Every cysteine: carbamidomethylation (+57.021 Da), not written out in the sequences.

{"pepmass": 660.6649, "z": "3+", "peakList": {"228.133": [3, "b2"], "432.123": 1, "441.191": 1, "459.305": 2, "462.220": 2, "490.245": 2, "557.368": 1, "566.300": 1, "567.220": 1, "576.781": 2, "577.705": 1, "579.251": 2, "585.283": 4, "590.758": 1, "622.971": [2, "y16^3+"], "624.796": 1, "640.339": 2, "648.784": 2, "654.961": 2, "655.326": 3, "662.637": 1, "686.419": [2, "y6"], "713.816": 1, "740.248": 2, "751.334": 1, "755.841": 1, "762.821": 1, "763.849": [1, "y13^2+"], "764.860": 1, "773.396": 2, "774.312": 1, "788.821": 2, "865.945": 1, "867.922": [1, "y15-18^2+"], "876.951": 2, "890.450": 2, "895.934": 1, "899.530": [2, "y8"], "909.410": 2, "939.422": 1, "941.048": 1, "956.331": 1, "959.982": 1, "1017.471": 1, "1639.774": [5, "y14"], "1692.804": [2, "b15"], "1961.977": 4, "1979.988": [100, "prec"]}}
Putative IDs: {"LNIISNLDCVNEVIGIR with a calcium ion in place of two protons (+37.947 Da) (unlocalised)": 0.40}
Measured neutral mass: 1978.973 Da

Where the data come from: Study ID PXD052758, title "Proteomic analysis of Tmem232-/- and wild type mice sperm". The sample analysed here came from Mus musculus. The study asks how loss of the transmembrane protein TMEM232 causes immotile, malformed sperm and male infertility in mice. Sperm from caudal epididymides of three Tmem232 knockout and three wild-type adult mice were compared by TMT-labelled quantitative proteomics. Recorded for this sample: material: sperm from caudal epididymis; time: 8 weeks old; multiplexed genotypes: Tmem232 knockout and wild type. Cleavage enzyme: trypsin. Analysis was carried out on timsTOF Pro. Processing: isotope clusters collapsed and converted to charge 1; other peaks left as measured.